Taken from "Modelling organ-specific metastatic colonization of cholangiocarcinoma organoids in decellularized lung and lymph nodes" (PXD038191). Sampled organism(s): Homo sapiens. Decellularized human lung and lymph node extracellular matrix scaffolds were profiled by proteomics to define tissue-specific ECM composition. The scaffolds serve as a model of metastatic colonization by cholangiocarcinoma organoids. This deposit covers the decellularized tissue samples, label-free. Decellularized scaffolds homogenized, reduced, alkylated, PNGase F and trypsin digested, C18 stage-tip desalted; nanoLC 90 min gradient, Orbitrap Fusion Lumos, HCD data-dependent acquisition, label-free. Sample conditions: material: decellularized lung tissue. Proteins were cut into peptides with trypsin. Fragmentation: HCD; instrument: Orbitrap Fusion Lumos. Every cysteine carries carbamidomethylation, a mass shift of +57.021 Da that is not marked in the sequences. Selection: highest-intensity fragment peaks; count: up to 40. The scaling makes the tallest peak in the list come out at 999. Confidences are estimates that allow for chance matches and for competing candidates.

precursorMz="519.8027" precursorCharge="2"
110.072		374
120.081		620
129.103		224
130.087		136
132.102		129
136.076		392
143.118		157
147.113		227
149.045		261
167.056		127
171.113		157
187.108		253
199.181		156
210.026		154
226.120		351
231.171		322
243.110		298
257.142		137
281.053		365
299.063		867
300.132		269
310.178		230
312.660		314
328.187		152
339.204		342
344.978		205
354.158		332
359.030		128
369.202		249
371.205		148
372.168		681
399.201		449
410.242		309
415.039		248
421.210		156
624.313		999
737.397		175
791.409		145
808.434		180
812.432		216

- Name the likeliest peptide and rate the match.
  NQGVPQIAVL 0.99

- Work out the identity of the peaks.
  b6 624.313, b4 399.201, internal-PQI 339.204, y2 231.171, internal-PQIA 410.242, b2 243.110, b3 300.132, b8 808.434, b7 737.397, a4 371.205, b8-17 791.409, y1 132.102

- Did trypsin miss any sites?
  Missed cleavages: none.

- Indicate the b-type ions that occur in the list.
  b2, b3, b4, b6, b7 and b8.